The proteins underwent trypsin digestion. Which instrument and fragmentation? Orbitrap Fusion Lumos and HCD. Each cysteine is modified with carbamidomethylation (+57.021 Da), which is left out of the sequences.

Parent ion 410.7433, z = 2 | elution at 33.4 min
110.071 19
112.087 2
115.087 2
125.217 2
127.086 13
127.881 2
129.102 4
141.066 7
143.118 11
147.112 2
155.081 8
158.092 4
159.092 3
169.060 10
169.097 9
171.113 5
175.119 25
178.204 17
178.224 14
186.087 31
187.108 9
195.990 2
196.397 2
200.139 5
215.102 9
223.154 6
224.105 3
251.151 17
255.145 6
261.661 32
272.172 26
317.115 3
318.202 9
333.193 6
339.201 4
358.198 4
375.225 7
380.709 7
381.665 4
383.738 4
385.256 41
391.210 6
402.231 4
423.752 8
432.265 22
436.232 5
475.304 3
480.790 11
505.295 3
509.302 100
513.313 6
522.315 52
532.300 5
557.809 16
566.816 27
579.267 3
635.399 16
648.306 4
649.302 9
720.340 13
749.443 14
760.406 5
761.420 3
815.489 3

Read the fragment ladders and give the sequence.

Converting the precursor at m/z 410.7433 (2+) to neutral mass gives 819.472 Da.

y series, read from the C-terminus, beginning at water plus a proton (19.018):
y1 175.119: +156.101 = R
y2 272.172: +97.053 = P
y3 385.256: +113.084 = L/I
y4 522.315: +137.059 = H
y5 635.399: +113.084 = L/I
y6 749.443: +114.044 = N
The whole peptide (MH+) lies 71.04 above the last y ion, matching A

b ions in order from the N-terminus, measured from a proton (1.007):
b2 186.087: +185.080 = maybe A + N, or G + Q; order not shown
b4 436.232: +250.145 = maybe H + L/I; order not shown
From the last b ion to the whole peptide (MH+, less water): 366.24 = a stretch that the mass alone does not identify

Matched peptide: ANLHLPR. Calculated mass: 819.472 Da. Telling L from I takes more than these masses.

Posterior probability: 99%
Annotation:
| m/z | ion |
|---|---|
| 175.12 | y1 |
| 272.17 | y2 |
| 385.26 | y3 |
| 522.32 | y4 |
| 261.66 | y4²⁺ |
| 635.40 | y5 |
| 318.20 | y5²⁺ |
| 749.44 | y6 |
| 375.23 | y6²⁺ |
| 186.09 | b2 |
| 436.23 | b4 |
| 255.15 | y2-NH3 |
| 169.06 | b2-NH3 |
| 158.09 | a2 |
| 402.23 | precursor-NH3²⁺ |
| 223.15 | LH-CO internal |
| 251.15 | LH internal |
| 110.07 | imm. H |
| 112.09 | imm. R-NH3 |